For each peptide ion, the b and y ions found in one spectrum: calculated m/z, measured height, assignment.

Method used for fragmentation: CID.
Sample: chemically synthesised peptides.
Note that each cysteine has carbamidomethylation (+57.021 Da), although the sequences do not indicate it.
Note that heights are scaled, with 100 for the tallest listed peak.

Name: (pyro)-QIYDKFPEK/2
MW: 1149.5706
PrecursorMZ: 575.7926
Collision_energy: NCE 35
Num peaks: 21
225.123 4 b2
260.642 4 y4^2+
276.155 19 y2
316.158 7 b5^2+
324.689 11 y5^2+
373.208 95 y3
382.203 9 y6^2+
388.187 9 b3
389.692 18 b6^2+
438.219 5 b7^2+
463.735 86 y7^2+
502.740 24 b8^2+
503.214 19 b4
520.277 100 y4
631.309 15 b5
648.372 76 y5
763.398 47 y6
778.377 76 b6
875.430 16 b7
926.462 9 y7
1004.472 48 b8

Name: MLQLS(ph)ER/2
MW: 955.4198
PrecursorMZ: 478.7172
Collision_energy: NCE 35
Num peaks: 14
175.119 12 y1
245.132 98 b2
292.626 2 y4^2+
304.162 25 y2
356.655 54 y5^2+
373.190 100 b3
413.197 25 y6^2+
471.160 54 y3
486.274 84 b4
584.244 79 y4
653.273 3 b5
712.303 33 y5
782.315 4 b6
825.387 27 y6

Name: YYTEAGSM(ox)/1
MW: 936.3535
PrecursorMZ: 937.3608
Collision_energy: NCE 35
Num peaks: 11
310.107 12 y3
327.134 3 b2
381.144 70 y4
428.182 11 b3
510.186 33 y5
557.224 11 b4
611.234 100 y6
628.261 67 b5
685.283 38 b6
772.315 69 b7
774.297 8 y7

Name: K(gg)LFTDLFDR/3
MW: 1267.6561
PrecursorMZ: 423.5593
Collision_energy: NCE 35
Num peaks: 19
175.119 3 y1
219.111 16 y3^2+
252.152 1 b3^2+
275.653 20 y4^2+
290.146 36 y2
302.676 1 b4^2+
333.166 4 y5^2+
356.229 7 b2
360.190 15 b5^2+
383.690 5 y6^2+
437.214 100 y3
457.224 6 y7^2+
490.266 8 b7^2+
503.298 5 b3
550.298 10 y4
604.345 5 b4
665.325 3 y5
719.372 28 b5
832.456 6 b6

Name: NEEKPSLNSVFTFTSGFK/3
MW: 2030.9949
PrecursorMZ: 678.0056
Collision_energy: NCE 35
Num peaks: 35
244.093 6 b2
294.181 2 y2
351.203 5 y3
373.135 5 b3
394.203 2 y7^2+
399.703 1 b7^2+
438.235 7 y4
456.725 3 b8^2+
467.737 12 y8^2+
500.241 19 b9^2+
501.230 9 b4
517.271 4 y9^2+
539.282 9 y5
549.775 19 b10^2+
598.283 6 b5
617.809 2 y11^2+
623.309 8 b11^2+
686.351 20 y6
747.367 3 b13^2+
766.393 4 y14^2+
787.398 28 y7
797.891 3 b14^2+
798.399 8 b7
830.441 3 y15^2+
841.407 5 b15^2+
869.918 3 b16^2+
894.962 24 y16^2+
912.442 4 b8
934.467 100 y8
943.452 12 b17^2+
959.483 1 y17^2+
999.474 5 b9
1033.535 6 y9
1098.543 7 b10
1120.567 2 y10

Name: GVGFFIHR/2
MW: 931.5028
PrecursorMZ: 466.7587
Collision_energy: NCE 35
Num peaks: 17
157.097 8 b2
175.119 13 y1
214.119 7 b3
286.669 6 y4^2+
312.178 19 y2
360.203 14 y5^2+
361.187 6 b4
379.703 4 b7^2+
388.714 100 y6^2+
425.262 28 y3
438.248 8 y7^2+
508.255 4 b5
572.330 56 y4
621.340 4 b6
719.399 6 y5
758.398 11 b7
776.420 42 y6

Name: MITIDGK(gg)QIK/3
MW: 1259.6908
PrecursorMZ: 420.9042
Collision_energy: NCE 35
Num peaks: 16
147.113 3 y1
245.132 15 b2
260.197 2 y2
315.700 1 y4^2+
344.211 13 y5^2+
346.180 2 b3
388.255 3 y3
401.725 27 y6^2+
458.267 3 y7^2+
501.258 3 b8^2+
508.790 100 y8^2+
557.800 1 b9^2+
565.332 37 y9^2+
574.291 7 b5
687.415 2 y5
802.442 6 y6